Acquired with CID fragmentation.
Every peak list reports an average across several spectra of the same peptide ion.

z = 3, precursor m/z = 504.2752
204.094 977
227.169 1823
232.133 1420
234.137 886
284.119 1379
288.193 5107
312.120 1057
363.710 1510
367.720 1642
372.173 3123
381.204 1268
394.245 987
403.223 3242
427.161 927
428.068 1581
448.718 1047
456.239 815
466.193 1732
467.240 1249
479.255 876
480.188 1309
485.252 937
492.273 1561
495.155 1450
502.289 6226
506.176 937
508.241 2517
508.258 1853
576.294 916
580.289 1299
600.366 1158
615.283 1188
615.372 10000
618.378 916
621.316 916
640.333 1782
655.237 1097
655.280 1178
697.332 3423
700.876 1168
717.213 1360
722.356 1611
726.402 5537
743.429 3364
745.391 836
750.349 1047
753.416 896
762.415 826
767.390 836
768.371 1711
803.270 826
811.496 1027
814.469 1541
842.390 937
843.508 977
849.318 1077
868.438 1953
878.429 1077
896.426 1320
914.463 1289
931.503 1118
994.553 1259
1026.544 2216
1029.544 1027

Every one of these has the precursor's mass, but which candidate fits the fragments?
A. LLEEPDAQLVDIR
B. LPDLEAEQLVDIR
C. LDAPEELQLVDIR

The answer is LLEEPDAQLVDIR, option A. Count of matched b and y ions: 12 for A, 7 for B and 8 for C.

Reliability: firm
Fragment annotation: y5 at 615.37; y4 at 502.29; y6-NH3 at 726.40; y2 at 288.19; b6 at 697.33; y6 at 743.43; y3 at 403.22; int. LEE at 372.17; y9 at 1026.54; a8 at 868.44; b2 at 227.17; b7 at 768.37; y7 at 814.47; y6-NH3²⁺ at 363.71; int. PDA at 284.12; b8 at 896.43; b4-H2O at 467.24; b8-H2O at 878.43; b7-H2O at 750.35; b4 at 485.25; y8-H2O²⁺ at 456.24